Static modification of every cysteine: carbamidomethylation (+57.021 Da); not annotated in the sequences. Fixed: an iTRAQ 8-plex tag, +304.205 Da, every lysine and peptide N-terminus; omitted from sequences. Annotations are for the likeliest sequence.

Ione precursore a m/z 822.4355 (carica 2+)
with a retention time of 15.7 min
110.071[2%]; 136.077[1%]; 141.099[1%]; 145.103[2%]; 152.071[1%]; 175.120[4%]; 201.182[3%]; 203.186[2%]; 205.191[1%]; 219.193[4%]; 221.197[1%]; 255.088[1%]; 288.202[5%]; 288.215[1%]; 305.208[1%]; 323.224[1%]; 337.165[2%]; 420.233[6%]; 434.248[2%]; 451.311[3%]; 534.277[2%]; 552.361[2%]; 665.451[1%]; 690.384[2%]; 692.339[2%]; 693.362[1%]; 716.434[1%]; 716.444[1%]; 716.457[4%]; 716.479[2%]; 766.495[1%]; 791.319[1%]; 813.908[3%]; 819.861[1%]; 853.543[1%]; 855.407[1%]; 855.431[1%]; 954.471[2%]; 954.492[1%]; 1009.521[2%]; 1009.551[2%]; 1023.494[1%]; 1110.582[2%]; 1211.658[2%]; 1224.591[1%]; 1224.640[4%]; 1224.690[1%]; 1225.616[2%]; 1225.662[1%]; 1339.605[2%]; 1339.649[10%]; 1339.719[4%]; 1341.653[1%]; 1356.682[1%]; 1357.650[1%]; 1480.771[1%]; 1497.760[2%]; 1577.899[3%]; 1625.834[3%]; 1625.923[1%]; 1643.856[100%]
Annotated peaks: 136.077 = Y immonium; 175.120 = y1; 288.202 = y2; 420.233 = b1; 534.277 = b2; 690.384 = y6; 692.339 = b4; 813.908 = precursor-NH3^2; 855.407 = b5; 954.492 = b6; 1009.521 = y9; 1023.494 = b7-H2O; 1110.582 = y10; 1224.640 = y11; 1339.649 = b10-NH3; 1356.682 = b10; 1643.856 = precursor
Sequence: DNTGYVSVSELR [99%]
Modified residues: only the fixed ones
Elemental formula: C63[13C]7H114N19[15N]O25
Protein: EF-hand domain-containing protein (Ahy_A05g025851, A0A444Z8W2)
Order not shown by the fragments: S7-E10

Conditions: Derived from Arachis hypogaea. iTRAQ-labelled peptides pooled, fractionated by high-pH (pH 9.8) reversed-phase HPLC on a Prominence system, fractions analysed on a TripleTOF 5600. Sample details: run type: fraction series; material: shell; extract: high-pH reversed-phase peptide fraction; itraq channels: mixed treatment conditions. Enzyme used for proteolysis: trypsin. Acquisition was done on TripleTOF 5600.